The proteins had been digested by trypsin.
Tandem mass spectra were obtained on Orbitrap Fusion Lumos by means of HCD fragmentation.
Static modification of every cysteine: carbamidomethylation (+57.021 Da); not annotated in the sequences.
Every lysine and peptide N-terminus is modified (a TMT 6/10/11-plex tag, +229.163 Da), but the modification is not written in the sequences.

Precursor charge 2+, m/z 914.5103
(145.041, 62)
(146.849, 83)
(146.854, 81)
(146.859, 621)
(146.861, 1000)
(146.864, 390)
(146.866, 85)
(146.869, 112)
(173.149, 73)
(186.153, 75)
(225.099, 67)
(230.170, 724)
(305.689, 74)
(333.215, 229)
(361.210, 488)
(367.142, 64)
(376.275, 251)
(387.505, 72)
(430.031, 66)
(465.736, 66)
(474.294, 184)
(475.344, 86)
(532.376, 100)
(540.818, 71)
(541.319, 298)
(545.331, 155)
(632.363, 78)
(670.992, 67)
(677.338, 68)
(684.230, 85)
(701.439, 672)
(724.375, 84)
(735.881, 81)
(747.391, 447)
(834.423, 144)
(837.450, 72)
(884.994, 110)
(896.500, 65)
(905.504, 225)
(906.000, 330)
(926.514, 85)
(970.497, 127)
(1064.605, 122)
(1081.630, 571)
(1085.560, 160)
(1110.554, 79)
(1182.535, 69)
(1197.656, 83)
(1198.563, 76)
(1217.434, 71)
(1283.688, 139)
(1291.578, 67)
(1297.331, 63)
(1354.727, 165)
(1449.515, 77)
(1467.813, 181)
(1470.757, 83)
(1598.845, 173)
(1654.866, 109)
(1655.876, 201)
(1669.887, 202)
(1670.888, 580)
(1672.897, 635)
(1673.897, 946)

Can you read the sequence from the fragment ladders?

Precursor at m/z 914.5103 and 2+, hence neutral mass 1827.006 Da.

y ladder as read from the C-terminus, with water plus a proton (19.018) as the base:
y1 376.275: +357.257 = K(+229.16)
y2 475.344: +99.069 = V
y4 701.439: +226.095 = perhaps E + P (order unknown)
y? 1081.630: +380.191 = a gap, not read here
y? 1283.688: +202.058 = perhaps A + M, or D + S (order unknown)
y? 1354.727: +71.039 = A
y? 1467.813: +113.086 = L/I
Gap from the last y ion to MH+: 360.20 = M with the terminal +229.16

The b-ion series, read from the N-terminus, with a start of 1.007 (one proton):
b1 361.210: +360.203 = M with the terminal +229.16
b2 474.294: +113.084 = L/I
b3 545.331: +71.037 = A
b4 632.363: +87.032 = S
b5 747.391: +115.028 = D
b6 834.423: +87.032 = S

The complement of y 701.439 lies 293.16 from b 834.423: perhaps H + R (order unknown)

These singly charged ions give only part of the sequence: MLASDS<gap 293.16><gap 226.095>VK. L is written for L/I.

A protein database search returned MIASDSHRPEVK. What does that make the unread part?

293.16 Da is HR, whose residues add up to 293.160.
226.095 Da is PE, whose residues add up to 226.095.
Total: 1827.008 Da calculated, 1827.006 Da from the precursor.

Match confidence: 0.99
Interpreted peaks:
m/z 230.170: tag ion
m/z 333.215: a1
m/z 361.210: b1
m/z 376.275: y1
m/z 474.294: b2
m/z 475.344: y2
m/z 541.319: y7 2+
m/z 545.331: b3
m/z 632.363: b4
m/z 677.338: b10 2+
m/z 701.439: y4
m/z 747.391: b5
m/z 834.423: b6
m/z 905.504: precursor-H2O 2+
m/z 906.000: precursor-NH3 2+
m/z 1064.605: y7-NH3
m/z 1081.630: y7
m/z 1110.554: b8-NH3
m/z 1283.688: y9
m/z 1354.727: y10
m/z 1467.813: y11